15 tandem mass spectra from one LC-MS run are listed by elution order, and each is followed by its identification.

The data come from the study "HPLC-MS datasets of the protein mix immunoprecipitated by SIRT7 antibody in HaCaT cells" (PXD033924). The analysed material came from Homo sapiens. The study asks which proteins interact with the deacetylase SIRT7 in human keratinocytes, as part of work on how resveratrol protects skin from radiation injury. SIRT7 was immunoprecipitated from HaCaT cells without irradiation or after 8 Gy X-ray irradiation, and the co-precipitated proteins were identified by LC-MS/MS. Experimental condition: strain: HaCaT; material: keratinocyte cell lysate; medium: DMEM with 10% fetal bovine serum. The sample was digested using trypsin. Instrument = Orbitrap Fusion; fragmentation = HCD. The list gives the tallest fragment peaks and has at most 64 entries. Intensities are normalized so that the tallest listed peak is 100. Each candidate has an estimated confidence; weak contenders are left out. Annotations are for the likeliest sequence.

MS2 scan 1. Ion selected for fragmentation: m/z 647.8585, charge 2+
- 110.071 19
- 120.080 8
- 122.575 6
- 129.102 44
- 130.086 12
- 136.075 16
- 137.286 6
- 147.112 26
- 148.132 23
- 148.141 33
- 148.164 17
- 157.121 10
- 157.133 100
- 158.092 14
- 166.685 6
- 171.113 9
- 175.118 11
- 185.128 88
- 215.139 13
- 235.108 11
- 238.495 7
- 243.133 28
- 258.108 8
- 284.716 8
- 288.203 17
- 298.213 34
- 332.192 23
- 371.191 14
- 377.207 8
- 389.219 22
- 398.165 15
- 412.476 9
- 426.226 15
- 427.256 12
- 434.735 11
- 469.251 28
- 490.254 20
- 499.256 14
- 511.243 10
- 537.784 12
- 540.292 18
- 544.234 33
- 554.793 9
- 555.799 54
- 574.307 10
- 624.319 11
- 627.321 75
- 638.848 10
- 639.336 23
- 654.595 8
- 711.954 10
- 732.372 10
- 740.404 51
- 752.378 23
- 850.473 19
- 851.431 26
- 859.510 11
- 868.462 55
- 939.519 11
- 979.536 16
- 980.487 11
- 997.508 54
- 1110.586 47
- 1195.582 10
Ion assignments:
147.11 → y1
332.19 → y3
469.25 → y4
540.29 → y5
627.32 → y6
740.40 → y7
868.46 → y8
434.74 → y8(2+)
997.51 → y9
499.26 → y9(2+)
1110.59 → y10
555.80 → y10(2+)
185.13 → b2
298.21 → b3
427.26 → b4
129.10 → y1-H2O
130.09 → y1-NH3
851.43 → y8-NH3
426.23 → y8-NH3(2+)
980.49 → y9-NH3
490.25 → y9-H2O(2+)
157.13 → a2
638.85 → p-H2O(2+)
215.14 → LE-CO internal
243.13 → LE internal
258.11 → EQ internal
371.19 → LEQ internal
110.07 → imm(H)
Candidates: {"AILEQISAHGQK": "99%"}
Calculated monoisotopic mass: 1293.7041 Da
Explained intensity: 65%
Bonds covered: 9 of 11
Taxon: Homo sapiens

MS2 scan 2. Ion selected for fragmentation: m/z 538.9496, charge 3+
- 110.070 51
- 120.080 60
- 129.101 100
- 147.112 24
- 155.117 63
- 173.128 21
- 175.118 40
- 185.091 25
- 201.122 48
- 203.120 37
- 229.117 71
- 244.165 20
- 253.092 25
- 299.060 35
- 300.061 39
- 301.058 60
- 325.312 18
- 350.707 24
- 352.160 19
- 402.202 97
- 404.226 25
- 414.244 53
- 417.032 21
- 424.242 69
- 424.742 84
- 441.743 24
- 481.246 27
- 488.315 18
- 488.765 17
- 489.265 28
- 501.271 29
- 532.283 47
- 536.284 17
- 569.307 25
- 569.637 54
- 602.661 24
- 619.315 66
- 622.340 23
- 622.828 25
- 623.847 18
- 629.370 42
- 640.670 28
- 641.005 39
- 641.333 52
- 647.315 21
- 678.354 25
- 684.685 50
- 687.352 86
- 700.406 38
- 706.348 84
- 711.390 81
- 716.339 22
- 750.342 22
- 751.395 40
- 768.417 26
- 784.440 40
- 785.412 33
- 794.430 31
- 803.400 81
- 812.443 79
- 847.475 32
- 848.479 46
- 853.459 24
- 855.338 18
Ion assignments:
175.12 → y1
404.23 → y4
532.28 → y6
619.32 → y7
706.35 → y8
803.40 → y9
402.20 → y9(2+)
711.39 → b6
812.44 → b7
622.34 → b5-H2O
794.43 → b7-H2O
784.44 → a7
Candidates: {"RPWLSATPSSGASAAR": "90%"}
Calculated monoisotopic mass: 1613.8274 Da
Explained intensity: 27%
Bonds covered: 7 of 15
Taxon: Homo sapiens

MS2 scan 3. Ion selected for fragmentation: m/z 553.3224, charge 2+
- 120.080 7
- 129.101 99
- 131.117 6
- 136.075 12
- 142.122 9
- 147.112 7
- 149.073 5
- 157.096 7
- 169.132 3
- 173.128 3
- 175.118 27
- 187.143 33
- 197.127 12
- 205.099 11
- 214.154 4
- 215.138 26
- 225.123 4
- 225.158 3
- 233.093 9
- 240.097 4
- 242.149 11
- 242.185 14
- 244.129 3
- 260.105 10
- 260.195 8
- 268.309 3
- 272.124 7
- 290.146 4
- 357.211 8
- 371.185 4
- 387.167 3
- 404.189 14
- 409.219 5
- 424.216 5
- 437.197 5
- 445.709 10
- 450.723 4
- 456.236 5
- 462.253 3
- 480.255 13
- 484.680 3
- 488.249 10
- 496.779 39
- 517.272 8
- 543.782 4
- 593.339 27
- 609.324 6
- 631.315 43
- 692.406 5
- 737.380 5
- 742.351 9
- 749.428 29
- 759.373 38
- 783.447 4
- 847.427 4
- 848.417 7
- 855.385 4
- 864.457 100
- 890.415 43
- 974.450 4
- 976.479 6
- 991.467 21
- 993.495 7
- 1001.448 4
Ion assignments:
175.12 → y1
409.22 → y3
480.26 → y4
593.34 → y5
692.41 → y6
749.43 → y7
864.46 → y8
496.78 → y9(2+)
242.19 → b2
357.21 → b3
847.43 → y8-NH3
424.22 → y8-NH3(2+)
225.16 → b2-NH3
272.12 → DGV internal
136.08 → imm(Y)
Candidates: {"LKDGVLAYAR": "99%"}
Calculated monoisotopic mass: 1104.6291 Da
Explained intensity: 35%
Bonds covered: 8 of 9
Taxon: Homo sapiens
Looks chimeric with: ITMQNLNDR/2 at m/z 552.78, with b2 215.14, y2 290.15, y3 404.19, y4 517.27, y5 631.32, y6 759.37, y7 890.42

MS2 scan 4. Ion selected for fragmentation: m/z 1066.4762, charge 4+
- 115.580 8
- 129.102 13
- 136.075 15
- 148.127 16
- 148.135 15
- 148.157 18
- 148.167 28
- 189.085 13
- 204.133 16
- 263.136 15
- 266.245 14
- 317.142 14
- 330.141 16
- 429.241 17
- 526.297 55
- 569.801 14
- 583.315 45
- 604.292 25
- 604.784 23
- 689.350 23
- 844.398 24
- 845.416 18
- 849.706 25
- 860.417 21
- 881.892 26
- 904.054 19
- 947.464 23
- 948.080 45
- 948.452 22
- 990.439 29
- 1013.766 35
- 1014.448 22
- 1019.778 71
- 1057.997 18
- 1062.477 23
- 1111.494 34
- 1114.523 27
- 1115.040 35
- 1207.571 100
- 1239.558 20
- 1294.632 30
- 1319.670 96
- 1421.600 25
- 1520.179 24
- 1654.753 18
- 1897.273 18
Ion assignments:
204.13 → y2
429.24 → y4
526.30 → y5
583.32 → y6
860.42 → y8
947.46 → y9
1207.57 → y11
604.29 → y11(2+)
1294.63 → y12
1114.52 → y20(2+)
1014.45 → y37(4+)
844.40 → b8
990.44 → b27(3+)
129.10 → y1-H2O
1520.18 → b28-NH3(2+)
330.14 → NQS internal
136.08 → imm(Y)
Candidates: {"[-17.0265]-QPHGGQQKPSYGSGYQSHQGQQQSYNQSPYSNYGPPQGK": "90%"}
Calculated monoisotopic mass: 4261.8863 Da
Explained intensity: 40%
Bonds covered: 11 of 38
Taxon: Homo sapiens

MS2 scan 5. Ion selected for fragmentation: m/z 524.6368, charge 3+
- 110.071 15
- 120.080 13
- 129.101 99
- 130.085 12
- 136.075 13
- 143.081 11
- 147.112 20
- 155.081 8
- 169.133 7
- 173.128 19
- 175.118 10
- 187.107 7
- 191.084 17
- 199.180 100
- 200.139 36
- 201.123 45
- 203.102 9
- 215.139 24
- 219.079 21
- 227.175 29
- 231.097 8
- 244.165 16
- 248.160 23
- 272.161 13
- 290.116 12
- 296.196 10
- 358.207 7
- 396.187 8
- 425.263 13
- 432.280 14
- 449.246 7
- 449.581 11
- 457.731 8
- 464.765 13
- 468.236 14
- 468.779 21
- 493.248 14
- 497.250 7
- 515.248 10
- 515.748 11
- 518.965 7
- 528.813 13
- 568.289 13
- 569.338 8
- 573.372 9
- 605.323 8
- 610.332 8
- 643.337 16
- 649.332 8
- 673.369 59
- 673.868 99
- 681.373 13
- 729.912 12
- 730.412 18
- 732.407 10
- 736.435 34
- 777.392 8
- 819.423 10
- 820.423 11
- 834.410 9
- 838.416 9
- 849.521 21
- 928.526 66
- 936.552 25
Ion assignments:
147.11 → y1
248.16 → y2
432.28 → y4
569.34 → y5
732.41 → y6
928.53 → y8
464.77 → y8(2+)
528.81 → y9(2+)
673.37 → y12(2+)
449.25 → y12(3+)
729.91 → y13(2+)
227.18 → b2
129.10 → y1-H2O
130.09 → y1-NH3
296.20 → b3-H2O
199.18 → a2
518.97 → p-NH3(3+)
290.12 → SMA internal
497.25 → PVYH internal
568.29 → PVYHA internal
681.37 → PVYHAI internal
110.07 → imm(H)
136.08 → imm(Y)
449.58 → y12(3+) 13C
730.41 → y13(2+) 13C
Candidates: {"LLSMAKPVYHAITK": "99%"}
Calculated monoisotopic mass: 1570.8905 Da
Explained intensity: 48%
Bonds covered: 9 of 13
Taxon: Homo sapiens
Looks chimeric with: LSIYNALKK/2 at m/z 525.32, with b2 201.12, y5 573.37, y6 736.44, y7 849.52, y8 936.55

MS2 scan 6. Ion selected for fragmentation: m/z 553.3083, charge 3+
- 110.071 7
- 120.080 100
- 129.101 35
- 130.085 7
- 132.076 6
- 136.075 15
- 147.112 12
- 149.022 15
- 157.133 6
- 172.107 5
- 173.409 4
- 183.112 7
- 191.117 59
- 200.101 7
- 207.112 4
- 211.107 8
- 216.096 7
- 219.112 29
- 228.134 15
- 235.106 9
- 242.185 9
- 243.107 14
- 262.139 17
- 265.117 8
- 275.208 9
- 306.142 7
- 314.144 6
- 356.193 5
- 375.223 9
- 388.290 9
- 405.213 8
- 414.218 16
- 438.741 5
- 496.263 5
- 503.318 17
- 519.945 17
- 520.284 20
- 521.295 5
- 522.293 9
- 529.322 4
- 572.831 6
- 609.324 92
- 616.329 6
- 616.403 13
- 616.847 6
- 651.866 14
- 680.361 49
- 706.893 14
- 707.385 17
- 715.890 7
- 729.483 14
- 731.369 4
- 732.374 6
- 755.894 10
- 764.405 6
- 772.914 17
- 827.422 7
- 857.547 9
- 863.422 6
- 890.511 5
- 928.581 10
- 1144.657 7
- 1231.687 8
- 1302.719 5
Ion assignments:
147.11 → y1
388.29 → y3
1302.72 → y11
651.87 → y11(2+)
715.89 → y12(2+)
772.91 → y13(2+)
228.13 → b2
356.19 → b3
129.10 → y1-H2O
130.09 → y1-NH3
242.19 → y2-H2O
706.89 → y12-H2O(2+)
707.39 → y12-NH3(2+)
764.41 → y13-NH3(2+)
211.11 → b2-NH3
Candidates: {"INQQENSLTLEKLK": "90%"}
Calculated monoisotopic mass: 1656.9046 Da
Explained intensity: 20%
Bonds covered: 5 of 13
Taxon: Homo sapiens

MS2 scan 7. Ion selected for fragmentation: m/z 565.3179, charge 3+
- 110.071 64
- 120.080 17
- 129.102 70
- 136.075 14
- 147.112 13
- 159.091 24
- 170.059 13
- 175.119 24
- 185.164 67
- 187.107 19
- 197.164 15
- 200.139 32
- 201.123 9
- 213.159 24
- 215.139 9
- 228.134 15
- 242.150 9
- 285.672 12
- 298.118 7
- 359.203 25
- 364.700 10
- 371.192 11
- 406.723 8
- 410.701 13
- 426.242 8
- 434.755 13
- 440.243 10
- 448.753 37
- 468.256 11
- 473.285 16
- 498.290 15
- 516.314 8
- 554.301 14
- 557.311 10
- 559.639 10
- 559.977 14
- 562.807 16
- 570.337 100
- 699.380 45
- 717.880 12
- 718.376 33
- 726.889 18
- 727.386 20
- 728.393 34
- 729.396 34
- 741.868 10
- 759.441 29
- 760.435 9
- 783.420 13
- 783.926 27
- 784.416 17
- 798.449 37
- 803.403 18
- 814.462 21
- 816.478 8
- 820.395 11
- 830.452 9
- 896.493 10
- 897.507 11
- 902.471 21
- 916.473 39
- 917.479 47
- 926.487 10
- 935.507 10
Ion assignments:
175.12 → y1
473.29 → y4
570.34 → y5
285.67 → y5(2+)
699.38 → y6
798.45 → y7
935.51 → y8
468.26 → y8(2+)
726.89 → y12(2+)
783.42 → y13(2+)
759.44 → b6
896.49 → b7
448.75 → b7(2+)
498.29 → b8(2+)
562.81 → b9(2+)
917.48 → y8-H2O
717.88 → y12-H2O(2+)
718.38 → y12-NH3(2+)
440.24 → b7-NH3(2+)
554.30 → b9-NH3(2+)
559.64 → p-NH3(3+)
242.15 → IQ internal
371.19 → IQE internal
110.07 → imm(H)
120.08 → imm(F)
559.98 → p-NH3(3+) 13C
727.39 → y12(2+) 13C
Candidates: {"KIQELFHVEPGLQR": "99%"}
Calculated monoisotopic mass: 1692.9311 Da
Explained intensity: 48%
Bonds covered: 8 of 13
Taxon: Homo sapiens

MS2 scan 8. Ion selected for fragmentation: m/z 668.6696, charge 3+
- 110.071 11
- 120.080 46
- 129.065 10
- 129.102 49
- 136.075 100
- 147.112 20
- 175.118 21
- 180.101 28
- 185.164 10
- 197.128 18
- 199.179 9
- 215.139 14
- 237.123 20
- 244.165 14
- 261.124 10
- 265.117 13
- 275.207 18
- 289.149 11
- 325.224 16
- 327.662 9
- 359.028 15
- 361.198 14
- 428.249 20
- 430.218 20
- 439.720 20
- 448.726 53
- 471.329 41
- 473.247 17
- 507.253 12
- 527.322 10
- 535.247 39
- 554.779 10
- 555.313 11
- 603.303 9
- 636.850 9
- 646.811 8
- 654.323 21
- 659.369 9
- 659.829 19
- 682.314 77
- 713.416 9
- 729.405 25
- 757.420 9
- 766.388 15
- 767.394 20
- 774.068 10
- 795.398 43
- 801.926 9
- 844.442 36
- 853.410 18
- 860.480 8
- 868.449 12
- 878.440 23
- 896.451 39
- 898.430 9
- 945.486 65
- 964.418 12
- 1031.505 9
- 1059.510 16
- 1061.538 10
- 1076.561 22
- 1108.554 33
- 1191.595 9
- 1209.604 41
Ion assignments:
147.11 → y1
275.21 → y2
471.33 → y4
844.44 → y7
945.49 → y8
473.25 → y8(2+)
1108.55 → y9
554.78 → y9(2+)
1209.60 → y10
361.20 → b3
535.25 → b4
682.31 → b5
795.40 → b6
896.45 → b7
448.73 → b7(2+)
1059.51 → b8
129.10 → y1-H2O
1191.60 → y10-H2O
878.44 → b7-H2O
439.72 → b7-H2O(2+)
507.25 → a4
654.32 → a5
868.45 → a7
197.13 → PV internal
215.14 → IT internal
237.12 → TY-CO internal
265.12 → TY internal
325.22 → PVK internal
120.08 → imm(F)
136.08 → imm(Y)
Candidates: {"RGFC[+71.0371]FITYTDEEPVKK": "90%"}
Taxon: Homo sapiens

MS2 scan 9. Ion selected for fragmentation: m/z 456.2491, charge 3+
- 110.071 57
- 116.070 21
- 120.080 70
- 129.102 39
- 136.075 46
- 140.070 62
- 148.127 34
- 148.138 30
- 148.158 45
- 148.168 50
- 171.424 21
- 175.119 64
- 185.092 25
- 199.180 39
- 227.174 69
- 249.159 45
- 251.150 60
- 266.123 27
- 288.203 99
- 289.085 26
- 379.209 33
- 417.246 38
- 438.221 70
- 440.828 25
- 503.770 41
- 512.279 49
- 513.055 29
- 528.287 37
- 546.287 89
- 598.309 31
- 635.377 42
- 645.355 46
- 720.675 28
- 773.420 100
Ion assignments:
175.12 → y1
288.20 → y2
417.25 → y3
546.29 → y4
645.36 → y5
773.42 → y6
512.28 → y8(2+)
503.77 → y8-NH3(2+)
379.21 → LHQ internal
110.07 → imm(H)
Candidates: {"ETLLHQVEELR": "99%"}
Calculated monoisotopic mass: 1365.7252 Da
Explained intensity: 39%
Bonds covered: 7 of 10
Taxon: Homo sapiens

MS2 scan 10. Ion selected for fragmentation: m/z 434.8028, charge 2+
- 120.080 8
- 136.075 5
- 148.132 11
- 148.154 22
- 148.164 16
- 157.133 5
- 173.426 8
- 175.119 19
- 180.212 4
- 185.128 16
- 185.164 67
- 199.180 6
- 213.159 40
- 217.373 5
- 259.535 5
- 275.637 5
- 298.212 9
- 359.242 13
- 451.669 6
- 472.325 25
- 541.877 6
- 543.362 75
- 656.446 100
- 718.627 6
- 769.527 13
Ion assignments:
175.12 → y1
359.24 → y3
472.33 → y4
543.36 → y5
656.45 → y6
769.53 → y7
213.16 → b2
185.16 → a2
157.13 → IA-CO internal
185.13 → IA internal
298.21 → LIA internal
Candidates: {"VLIALLAR": "99%"}
Calculated monoisotopic mass: 867.5906 Da
Explained intensity: 77%
Bonds covered: 6 of 7
Taxon: Homo sapiens

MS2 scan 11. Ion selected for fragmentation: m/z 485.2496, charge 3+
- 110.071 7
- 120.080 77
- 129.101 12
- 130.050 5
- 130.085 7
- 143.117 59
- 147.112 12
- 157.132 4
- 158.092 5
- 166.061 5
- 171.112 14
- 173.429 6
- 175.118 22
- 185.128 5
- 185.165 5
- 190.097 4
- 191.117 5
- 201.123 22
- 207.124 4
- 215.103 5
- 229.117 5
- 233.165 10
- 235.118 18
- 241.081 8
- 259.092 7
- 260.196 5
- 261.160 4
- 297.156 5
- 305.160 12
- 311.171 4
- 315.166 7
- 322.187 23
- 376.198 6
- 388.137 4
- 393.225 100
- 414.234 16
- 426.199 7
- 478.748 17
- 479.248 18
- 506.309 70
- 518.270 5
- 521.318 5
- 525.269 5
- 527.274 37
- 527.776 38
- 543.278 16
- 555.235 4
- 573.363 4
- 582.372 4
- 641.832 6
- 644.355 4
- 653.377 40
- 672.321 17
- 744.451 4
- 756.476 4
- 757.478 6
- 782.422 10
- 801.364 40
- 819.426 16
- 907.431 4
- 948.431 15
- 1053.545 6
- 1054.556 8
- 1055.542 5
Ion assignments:
175.12 → y1
322.19 → y2
393.23 → y3
506.31 → y4
653.38 → y5
782.42 → y6
315.17 → b3
414.23 → b4
543.28 → b5
672.32 → b6
801.36 → b7
948.43 → b8
158.09 → y1-NH3
305.16 → y2-NH3
376.20 → y3-NH3
297.16 → b3-H2O
525.27 → b5-H2O
479.25 → p-H2O(3+)
157.13 → LA-CO internal
185.13 → LA internal
201.12 → VE-CO internal
215.10 → DV internal
229.12 → VE internal
233.17 → FL-CO internal
241.08 → EE-H2O internal
259.09 → EE internal
261.16 → FL internal
388.14 → EEE internal
120.08 → imm(F)
Candidates: {"KADVEEEFLAFR": "99%"}
Calculated monoisotopic mass: 1452.7249 Da
Explained intensity: 62%
Bonds covered: 9 of 11
Taxon: Homo sapiens

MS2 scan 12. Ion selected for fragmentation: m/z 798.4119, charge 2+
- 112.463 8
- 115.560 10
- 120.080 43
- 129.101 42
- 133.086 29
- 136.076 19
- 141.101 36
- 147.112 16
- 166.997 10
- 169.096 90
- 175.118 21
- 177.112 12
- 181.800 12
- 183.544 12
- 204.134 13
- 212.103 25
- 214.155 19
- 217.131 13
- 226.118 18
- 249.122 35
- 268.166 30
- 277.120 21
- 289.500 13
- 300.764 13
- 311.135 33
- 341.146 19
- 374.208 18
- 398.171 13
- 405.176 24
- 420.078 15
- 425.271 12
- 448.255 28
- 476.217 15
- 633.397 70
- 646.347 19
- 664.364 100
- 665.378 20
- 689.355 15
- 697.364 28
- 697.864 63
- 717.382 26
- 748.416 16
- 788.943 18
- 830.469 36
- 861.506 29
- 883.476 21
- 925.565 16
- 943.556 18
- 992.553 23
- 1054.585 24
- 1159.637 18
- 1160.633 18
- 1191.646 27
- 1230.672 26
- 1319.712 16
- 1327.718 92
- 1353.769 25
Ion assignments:
147.11 → y1
633.40 → y5
748.42 → y6
861.51 → y7
992.55 → y8
1191.65 → y10
1319.71 → y11
277.12 → b2
405.18 → b3
476.22 → b4
129.10 → y1-H2O
249.12 → a2
374.21 → PYL internal
120.08 → imm(F)
136.08 → imm(Y)
Candidates: {"FEQAQMLDPYLIK": "99%"}
Calculated monoisotopic mass: 1594.8065 Da
Explained intensity: 28%
Bonds covered: 8 of 12
Taxon: Homo sapiens

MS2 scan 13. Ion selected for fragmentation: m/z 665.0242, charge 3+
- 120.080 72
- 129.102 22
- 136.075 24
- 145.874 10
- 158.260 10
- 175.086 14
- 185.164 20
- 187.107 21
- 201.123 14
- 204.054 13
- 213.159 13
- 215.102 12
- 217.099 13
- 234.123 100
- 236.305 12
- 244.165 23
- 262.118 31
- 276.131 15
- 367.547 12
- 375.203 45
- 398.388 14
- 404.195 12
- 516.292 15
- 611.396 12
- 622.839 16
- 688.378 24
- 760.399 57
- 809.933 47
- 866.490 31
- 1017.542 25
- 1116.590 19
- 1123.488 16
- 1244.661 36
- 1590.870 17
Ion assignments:
244.17 → y2
688.38 → y6
1017.54 → y9
1116.59 → y10
1244.66 → y12
622.84 → y12(2+)
760.40 → y14(2+)
809.93 → y15(2+)
262.12 → b2
375.20 → b3
129.10 → y1-H2O
234.12 → a2
185.16 → LV-CO internal
201.12 → SI internal
213.16 → LV internal
276.13 → FQ internal
404.20 → FQGA internal
120.08 → imm(F)
Candidates: {"NFLVFQGAVESIAMKNPK": "90%"}
Calculated monoisotopic mass: 1992.0503 Da
Explained intensity: 71%
Bonds covered: 8 of 17
Taxon: Homo sapiens

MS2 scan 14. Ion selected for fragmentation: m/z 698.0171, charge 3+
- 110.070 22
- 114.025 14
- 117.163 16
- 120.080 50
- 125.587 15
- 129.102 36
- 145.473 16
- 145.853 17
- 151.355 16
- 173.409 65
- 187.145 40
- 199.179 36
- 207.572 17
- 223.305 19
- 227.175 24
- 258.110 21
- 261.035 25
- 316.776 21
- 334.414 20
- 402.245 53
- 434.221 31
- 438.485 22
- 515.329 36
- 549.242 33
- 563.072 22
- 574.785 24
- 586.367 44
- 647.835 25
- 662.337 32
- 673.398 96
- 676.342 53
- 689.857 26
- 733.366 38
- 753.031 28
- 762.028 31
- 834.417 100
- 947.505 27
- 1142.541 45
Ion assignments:
434.22 → y3
549.24 → y4
662.34 → y5
733.37 → y6
834.42 → y7
947.51 → y8
120.08 → b2-H2O(2+)
Candidates: {"QKMQQLEQMLTALDQMR": "90%"}
Calculated monoisotopic mass: 2091.0275 Da
Explained intensity: 25%
Bonds covered: 6 of 16
Taxon: Homo sapiens

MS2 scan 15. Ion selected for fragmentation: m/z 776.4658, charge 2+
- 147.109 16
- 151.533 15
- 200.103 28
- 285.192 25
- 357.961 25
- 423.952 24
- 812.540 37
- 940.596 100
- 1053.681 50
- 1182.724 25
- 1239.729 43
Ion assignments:
812.54 → y7
940.60 → y9
1053.68 → y10
1182.72 → y11
1239.73 → y12
200.10 → b3
Candidates: {"AAGLGELGAALLQLVR": "90%"}
Calculated monoisotopic mass: 1550.9144 Da
Explained intensity: 73%
Bonds covered: 6 of 15
Taxon: Homo sapiens